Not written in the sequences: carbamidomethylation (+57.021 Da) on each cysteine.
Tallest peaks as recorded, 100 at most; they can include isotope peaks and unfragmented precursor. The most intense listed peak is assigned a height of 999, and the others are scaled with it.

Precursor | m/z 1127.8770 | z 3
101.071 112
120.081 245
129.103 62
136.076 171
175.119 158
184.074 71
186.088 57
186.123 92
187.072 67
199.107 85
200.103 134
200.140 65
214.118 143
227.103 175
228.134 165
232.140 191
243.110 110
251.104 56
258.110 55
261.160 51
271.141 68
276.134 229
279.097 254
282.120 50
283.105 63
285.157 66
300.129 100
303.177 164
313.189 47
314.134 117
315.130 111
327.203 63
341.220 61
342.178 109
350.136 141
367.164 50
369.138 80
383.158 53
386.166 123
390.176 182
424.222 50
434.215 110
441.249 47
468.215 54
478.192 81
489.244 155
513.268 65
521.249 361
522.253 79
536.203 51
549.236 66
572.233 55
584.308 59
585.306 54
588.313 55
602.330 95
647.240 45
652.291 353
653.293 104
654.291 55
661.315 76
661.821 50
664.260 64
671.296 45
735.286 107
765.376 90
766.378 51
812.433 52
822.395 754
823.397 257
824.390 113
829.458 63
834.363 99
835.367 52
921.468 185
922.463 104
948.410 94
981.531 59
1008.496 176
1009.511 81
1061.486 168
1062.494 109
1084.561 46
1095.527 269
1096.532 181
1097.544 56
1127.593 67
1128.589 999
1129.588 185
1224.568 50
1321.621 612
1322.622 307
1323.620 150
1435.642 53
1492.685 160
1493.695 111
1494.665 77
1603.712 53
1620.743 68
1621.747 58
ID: YDAQADAVNIIFQNVVQGNPESSVGLMSMAGR 0.99
PTMs: none; Precursor error: -1.1 ppm; Intensity explained: 69%; Bonds covered: 24 of 31; Order not shown by the fragments: Y1-D2, I11-V16, G18-N19
Peak identities:
| m/z | ion |
|---|---|
| 101.071 | immonium Q |
| 120.081 | immonium F |
| 136.076 | immonium Y |
| 175.119 | y1 |
| 186.088 | internal-QG |
| 186.123 | internal-VN-CO |
| 187.072 | internal-DA |
| 199.107 | internal-PE-CO |
| 200.103 | internal-AQ |
| 200.140 | internal-NI-CO |
| 214.118 | internal-VN |
| 227.103 | internal-PE |
| 228.134 | internal-NI |
| 232.140 | y2 |
| 243.110 | internal-QN |
| 251.104 | a2 |
| 258.110 | internal-ADA |
| 261.160 | internal-IF |
| 271.141 | internal-AQA |
| 276.134 | internal-FQ |
| 279.097 | b2 |
| 285.157 | internal-AVN |
| 300.129 | internal-QGN |
| 303.177 | y3 |
| 313.189 | internal-NVV |
| 314.134 | internal-PES |
| 315.130 | internal-DAQ |
| 327.203 | internal-VNI |
| 341.220 | internal-NII |
| 342.178 | internal-QNV |
| 350.136 | b3 |
| 386.166 | internal-DAQA |
| 390.176 | internal-FQN |
| 434.215 | y4 |
| 478.192 | b4 |
| 489.244 | internal-FQNV |
| 521.249 | y5 |
| 522.253 | y5 isotope |
| 549.236 | b5 |
| 652.291 | y6 |
| 653.293 | y6 isotope |
| 654.291 | y6 2nd isotope |
| 661.315 | y13^2+ |
| 661.821 | y13^2+ isotope |
| 664.260 | b6 |
| 735.286 | b7 |
| 765.376 | y7 |
| 766.378 | y7 isotope |
| 822.395 | y8 |
| 823.397 | y8 isotope |
| 834.363 | b8 |
| 835.367 | b8 isotope |
| 921.468 | y9 |
| 922.463 | y9 isotope |
| 948.410 | b9 |
| 1008.496 | y10 |
| 1061.486 | b10 |
| 1062.494 | b10 isotope |
| 1095.527 | y11 |
| 1096.532 | y11 isotope |
| 1097.544 | y11 2nd isotope |
| 1224.568 | y12 |
| 1492.685 | y15 |
| 1493.695 | y15 isotope |
| 1603.712 | y16-NH3 |
| 1620.743 | y16 |
| 1621.747 | y16 isotope |

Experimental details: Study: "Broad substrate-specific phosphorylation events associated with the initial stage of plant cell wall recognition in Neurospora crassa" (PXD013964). Derived from Neurospora crassa. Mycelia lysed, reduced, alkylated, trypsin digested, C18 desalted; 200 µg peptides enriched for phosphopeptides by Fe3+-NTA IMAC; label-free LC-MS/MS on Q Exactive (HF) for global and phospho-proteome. Sample details: strain: FGSC 2489; genotype: wild type; medium: Vogel's salts, pre-grown on 2% sucrose; treatment: glucomannodextrins; dose: 2 mM; time: 2 minute. Proteins were cut into peptides with trypsin.